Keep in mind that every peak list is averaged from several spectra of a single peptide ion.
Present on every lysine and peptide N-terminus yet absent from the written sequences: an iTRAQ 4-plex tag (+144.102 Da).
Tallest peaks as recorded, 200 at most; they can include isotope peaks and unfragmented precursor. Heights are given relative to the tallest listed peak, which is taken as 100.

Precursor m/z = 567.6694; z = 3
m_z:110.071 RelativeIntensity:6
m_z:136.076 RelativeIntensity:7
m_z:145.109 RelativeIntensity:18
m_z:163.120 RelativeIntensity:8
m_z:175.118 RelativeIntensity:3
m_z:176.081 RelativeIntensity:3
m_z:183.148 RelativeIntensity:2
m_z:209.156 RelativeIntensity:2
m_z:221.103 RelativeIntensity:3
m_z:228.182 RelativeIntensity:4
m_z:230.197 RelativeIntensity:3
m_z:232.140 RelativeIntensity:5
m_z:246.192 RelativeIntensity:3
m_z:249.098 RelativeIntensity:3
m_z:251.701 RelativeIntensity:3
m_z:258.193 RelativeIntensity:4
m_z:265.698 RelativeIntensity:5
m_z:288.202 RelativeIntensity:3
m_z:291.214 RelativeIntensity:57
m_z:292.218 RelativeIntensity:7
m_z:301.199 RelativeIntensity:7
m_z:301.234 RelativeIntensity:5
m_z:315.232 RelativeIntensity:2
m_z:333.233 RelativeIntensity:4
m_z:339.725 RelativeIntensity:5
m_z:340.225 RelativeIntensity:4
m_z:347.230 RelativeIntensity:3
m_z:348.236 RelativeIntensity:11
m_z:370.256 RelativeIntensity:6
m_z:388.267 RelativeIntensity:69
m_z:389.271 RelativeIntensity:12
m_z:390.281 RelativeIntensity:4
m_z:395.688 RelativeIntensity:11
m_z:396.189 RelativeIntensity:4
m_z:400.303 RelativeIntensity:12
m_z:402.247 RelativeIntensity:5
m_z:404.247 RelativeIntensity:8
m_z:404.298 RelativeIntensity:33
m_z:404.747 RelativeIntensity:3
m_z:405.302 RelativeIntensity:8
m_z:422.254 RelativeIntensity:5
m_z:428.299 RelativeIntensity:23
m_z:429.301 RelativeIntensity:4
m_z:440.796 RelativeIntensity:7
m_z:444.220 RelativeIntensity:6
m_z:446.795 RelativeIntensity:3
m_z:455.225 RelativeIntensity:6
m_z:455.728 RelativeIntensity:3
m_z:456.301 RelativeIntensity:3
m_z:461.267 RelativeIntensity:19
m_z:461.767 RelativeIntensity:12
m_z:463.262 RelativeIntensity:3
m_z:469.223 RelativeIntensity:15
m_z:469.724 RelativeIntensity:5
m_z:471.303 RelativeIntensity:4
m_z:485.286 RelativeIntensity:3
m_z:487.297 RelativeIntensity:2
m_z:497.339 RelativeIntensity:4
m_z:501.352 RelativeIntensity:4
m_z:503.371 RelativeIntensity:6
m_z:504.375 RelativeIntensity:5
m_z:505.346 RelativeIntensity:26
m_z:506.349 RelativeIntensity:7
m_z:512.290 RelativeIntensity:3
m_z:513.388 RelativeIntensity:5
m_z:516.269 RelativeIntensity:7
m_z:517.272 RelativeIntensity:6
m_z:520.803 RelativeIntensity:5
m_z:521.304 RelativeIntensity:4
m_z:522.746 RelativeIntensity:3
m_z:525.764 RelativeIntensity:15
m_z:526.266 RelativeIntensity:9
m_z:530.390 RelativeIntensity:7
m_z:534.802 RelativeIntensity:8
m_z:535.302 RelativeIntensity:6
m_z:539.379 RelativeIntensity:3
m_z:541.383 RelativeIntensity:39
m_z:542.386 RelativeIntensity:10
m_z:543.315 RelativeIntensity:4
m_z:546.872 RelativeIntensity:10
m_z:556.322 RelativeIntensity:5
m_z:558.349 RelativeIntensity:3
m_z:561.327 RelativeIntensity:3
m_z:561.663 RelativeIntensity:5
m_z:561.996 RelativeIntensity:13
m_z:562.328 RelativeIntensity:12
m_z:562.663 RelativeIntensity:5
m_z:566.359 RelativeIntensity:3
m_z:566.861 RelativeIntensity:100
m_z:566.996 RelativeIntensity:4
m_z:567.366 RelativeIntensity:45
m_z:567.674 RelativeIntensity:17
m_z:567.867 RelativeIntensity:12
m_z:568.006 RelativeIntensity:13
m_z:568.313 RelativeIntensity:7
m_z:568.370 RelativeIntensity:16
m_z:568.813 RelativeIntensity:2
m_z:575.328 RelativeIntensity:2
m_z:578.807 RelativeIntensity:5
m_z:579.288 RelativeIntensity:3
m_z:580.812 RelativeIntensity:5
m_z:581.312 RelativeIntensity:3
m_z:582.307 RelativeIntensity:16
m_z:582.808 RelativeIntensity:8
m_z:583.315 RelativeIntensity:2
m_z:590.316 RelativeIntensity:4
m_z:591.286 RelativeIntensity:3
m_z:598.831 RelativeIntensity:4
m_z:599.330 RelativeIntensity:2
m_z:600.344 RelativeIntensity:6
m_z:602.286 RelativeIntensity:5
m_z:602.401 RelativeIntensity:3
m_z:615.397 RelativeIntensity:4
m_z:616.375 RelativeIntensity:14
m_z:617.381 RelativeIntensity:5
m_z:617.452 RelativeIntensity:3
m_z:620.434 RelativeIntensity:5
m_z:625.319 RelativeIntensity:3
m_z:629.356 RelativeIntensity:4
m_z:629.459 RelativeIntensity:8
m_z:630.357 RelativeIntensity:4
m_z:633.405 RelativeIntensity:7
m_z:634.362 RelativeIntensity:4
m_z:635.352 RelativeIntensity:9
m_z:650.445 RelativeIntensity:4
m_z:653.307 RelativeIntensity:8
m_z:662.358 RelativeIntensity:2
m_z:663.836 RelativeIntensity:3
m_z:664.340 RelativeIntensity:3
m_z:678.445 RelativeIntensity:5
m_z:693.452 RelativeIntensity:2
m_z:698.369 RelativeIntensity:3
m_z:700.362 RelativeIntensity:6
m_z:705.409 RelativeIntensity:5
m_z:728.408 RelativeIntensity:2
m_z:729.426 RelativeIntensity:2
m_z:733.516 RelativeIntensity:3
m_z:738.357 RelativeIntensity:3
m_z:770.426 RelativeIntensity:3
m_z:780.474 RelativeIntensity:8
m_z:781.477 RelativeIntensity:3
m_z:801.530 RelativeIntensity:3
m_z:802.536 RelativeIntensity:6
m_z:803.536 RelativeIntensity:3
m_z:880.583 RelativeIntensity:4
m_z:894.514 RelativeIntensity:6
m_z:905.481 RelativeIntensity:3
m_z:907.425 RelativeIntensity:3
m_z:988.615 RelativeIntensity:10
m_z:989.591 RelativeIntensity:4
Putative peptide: IGILHENFQTLK
Estimated confidence: very high, 99%
Competing matches: -
PTMs: only the fixed ones
Elemental formula: C73[13C]6H129N19[15N]2O20
Calculated monoisotopic mass: 1699.9865 Da
Bonds covered: 10 of 11
Order not fixed by the main ion series: G2-I3
Peak identities: 291.21 y1, 404.30 y2, 505.35 y3, 633.41 y4, 780.47 y5, 894.51 y6, 580.81 y8++, 258.19 b1, 428.30 b3, 541.38 b4, 678.45 b5, 339.73 b5++, 404.25 b6++, 461.27 b7++, 534.80 b8++, 598.83 b9++, 615.40 y4-H2O, 616.38 y4-NH3, 590.32 b9-NH3++, 230.20 a1, 400.30 a3, 513.39 a4, 650.45 a5, 561.66 p-H2O+++, 562.00 p-NH3+++, 567.67 p+++, 110.07 imm. H, 145.11 cleaved tag, 292.22 y1 M+1, 340.23 b5++ M+1, 404.75 b6++ M+1, 405.30 y2 M+1, 429.30 b3 M+1, 461.77 b7++ M+1, 506.35 y3 M+1, 535.30 b8++ M+1, 542.39 b4 M+1, 562.33 p-NH3+++ M+1, 562.66 p-NH3+++ M+2, 568.01 p+++ M+1, 581.31 y8++ M+1, 599.33 b9++ M+1, 617.38 y4-NH3 M+1, 781.48 y5 M+1

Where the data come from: Organism of origin: Plasmodium falciparum. Fragmentation method: HCD.